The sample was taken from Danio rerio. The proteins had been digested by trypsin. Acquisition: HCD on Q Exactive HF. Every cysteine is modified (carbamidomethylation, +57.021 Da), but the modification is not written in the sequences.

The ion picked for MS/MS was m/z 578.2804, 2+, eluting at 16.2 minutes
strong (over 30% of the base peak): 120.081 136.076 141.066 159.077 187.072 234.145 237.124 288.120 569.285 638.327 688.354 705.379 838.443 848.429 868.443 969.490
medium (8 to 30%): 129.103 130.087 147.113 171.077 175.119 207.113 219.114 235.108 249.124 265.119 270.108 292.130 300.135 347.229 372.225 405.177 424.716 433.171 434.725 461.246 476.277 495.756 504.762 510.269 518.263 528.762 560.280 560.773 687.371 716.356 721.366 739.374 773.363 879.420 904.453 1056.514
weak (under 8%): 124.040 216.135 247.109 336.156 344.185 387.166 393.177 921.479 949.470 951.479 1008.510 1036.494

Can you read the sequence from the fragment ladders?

The precursor ion at m/z 578.2804 carries charge 2+, so its neutral mass is 1154.546 Da.

The y ions, taken from the C-terminus, build up from water plus a proton (19.018):
y1 147.113: +128.095 = K
y2 234.145: +87.032 = S
y3 347.229: +113.084 = L/I
y4 476.277: +129.048 = E
y6 705.379: +229.102 = perhaps Q + T (order unknown)
y7 868.443: +163.064 = Y
y8 969.490: +101.047 = T
Interval from the last y ion to the full peptide (MH+): 186.06 = perhaps W, or A + D, or E + G (order unknown)

b ladder as read from the N-terminus, with a proton (1.007) as the base:
b? 187.072: +186.065 = perhaps W, or A + D, or E + G (order unknown)
b? 288.120: +101.048 = T

Putting the steps together: (186.065 Da)TY(229.102 Da)ELSK. This is not a full sequence. L is written for L/I.

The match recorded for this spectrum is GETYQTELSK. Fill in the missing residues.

186.065 Da is GE, whose residues add up to 186.064.
229.102 Da is QT, whose residues add up to 229.106.
Peptide mass: 1154.546 Da (calculated).

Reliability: 99%
Peak annotations:
129.10,y1-H2O
130.09,y1-NH3
136.08,Y immonium
147.11,y1
159.08,a2
187.07,b2
216.14,y2-H2O
234.15,y2
237.12,TY-CO internal
247.11,TY-H2O internal
265.12,TY internal
270.11,b3-H2O
288.12,b3
292.13,YQ internal
344.19,y6-H2O^2
347.23,y3
393.18,TYQ internal
433.17,b4-H2O
434.73,y7^2
476.28,y4
687.37,y6-H2O
688.35,y6-NH3
705.38,y6
868.44,y7
951.48,y8-H2O
969.49,y8